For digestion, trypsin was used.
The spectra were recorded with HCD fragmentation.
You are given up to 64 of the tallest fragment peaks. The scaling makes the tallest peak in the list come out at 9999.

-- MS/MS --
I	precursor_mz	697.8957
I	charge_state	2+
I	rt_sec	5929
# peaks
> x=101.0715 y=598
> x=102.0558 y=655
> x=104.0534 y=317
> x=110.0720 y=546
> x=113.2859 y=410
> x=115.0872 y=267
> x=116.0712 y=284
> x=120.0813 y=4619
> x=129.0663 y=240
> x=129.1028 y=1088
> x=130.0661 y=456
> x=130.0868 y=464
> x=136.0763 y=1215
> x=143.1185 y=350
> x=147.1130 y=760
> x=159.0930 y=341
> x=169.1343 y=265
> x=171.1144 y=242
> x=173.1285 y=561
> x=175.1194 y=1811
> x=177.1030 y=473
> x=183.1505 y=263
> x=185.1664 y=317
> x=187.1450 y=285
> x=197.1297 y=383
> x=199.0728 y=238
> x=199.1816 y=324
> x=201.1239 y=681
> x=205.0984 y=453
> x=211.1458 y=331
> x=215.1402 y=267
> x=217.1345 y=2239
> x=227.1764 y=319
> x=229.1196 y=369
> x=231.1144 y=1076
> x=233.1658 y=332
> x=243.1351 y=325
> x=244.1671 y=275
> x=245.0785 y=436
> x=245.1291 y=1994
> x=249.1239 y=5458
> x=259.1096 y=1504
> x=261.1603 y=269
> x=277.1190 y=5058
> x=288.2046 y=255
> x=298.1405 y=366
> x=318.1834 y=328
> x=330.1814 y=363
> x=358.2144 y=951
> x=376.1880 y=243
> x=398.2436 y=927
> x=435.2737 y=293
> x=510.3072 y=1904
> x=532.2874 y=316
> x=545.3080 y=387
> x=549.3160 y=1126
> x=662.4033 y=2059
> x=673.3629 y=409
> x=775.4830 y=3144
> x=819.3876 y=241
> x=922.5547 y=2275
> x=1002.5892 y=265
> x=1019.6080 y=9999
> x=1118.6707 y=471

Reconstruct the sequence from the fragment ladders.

Given a precursor m/z of 697.8957 and a charge of 2+, the neutral mass equals 1393.777 Da.

y-ion series, C-terminus onward, starting at 19.018 (water plus a proton):
y1 175.1194: +156.1016 = R
y2 288.2046: +113.0852 = L/I
y3 435.2737: +147.0691 = F
y4 549.3160: +114.0423 = N
y5 662.4033: +113.0873 = L/I
y6 775.4830: +113.0797 = L/I
y7 922.5547: +147.0717 = F
y8 1019.6080: +97.0533 = P
y9 1118.6707: +99.0627 = V
Gap from the last y ion to MH+: 276.11 = a gap that fits E + F (order open)

b series from the N-terminal end, starting value H+ (1.007):
b2 277.1190: +276.1117 = a gap that fits E + F (order open)
b3 376.1880: +99.0690 = V

Together the steps give {276.1117}VPFLLNFLR, with each open stretch written as its mass. I and L are not distinguished.

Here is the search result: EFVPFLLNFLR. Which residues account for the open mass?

276.1117: EF, 276.111 by calculation
Whole peptide: calculated 1393.776 Da, measured 1393.777.

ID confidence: firm
Explained peaks:
1019.6080: y8
249.1239: a2
277.1190: b2
120.0813: immonium F
775.4830: y6
922.5547: y7
217.1345: int. PF-CO
662.4033: y5
245.1291: int. PF
510.3072: y8^2+
175.1194: y1
259.1096: b2-H2O
549.3160: y4
358.2144: int. PFL
102.0558: a1
1118.6707: y9
197.1297: int. VP
233.1658: int. FL-CO
199.1816: int. LL-CO
227.1764: int. LL
532.2874: y4-NH3
435.2737: y3
261.1603: int. FL
1002.5892: y8-NH3
169.1343: int. VP-CO
288.2046: y2
376.1880: b3